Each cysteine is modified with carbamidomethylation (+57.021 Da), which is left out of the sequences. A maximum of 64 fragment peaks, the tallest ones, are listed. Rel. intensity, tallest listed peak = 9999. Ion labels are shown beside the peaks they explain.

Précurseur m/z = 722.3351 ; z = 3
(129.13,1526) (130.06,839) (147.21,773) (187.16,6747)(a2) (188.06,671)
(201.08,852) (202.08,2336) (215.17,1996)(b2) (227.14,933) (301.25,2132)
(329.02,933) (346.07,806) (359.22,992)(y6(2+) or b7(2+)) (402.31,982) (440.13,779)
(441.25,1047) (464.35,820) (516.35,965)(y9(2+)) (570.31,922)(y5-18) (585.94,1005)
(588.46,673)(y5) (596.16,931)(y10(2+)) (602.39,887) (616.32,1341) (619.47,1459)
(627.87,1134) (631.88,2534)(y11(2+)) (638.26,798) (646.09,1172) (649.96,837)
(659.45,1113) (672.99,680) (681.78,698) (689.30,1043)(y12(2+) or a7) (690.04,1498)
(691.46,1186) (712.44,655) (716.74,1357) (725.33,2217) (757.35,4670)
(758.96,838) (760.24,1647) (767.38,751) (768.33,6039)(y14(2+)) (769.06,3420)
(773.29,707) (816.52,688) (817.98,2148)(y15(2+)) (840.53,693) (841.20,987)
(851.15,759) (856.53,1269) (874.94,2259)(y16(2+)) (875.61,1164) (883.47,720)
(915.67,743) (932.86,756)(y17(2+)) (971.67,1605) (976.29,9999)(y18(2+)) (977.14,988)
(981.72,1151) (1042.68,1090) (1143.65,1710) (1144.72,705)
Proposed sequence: TLSDNVSADACLNSERGAER
Confidence: firm, 99%
Modifications: only the fixed ones | Elemental formula: C84H141N29O36S | Theoretical neutral mass: 2163.9815 Da | Cleavages seen: 9 of 19 | Observed mass: 2163.983 Da

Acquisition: Material from Methylorubrum extorquens PA1 was analysed. Recorded for this sample: strain: PA1; material: bacterial cells; setting: in planta (Arabidopsis thaliana phyllosphere). Protease used: trypsin. These are HCD spectra acquired on Orbitrap Fusion. Fragment m/z values are accurate only to about 0.5.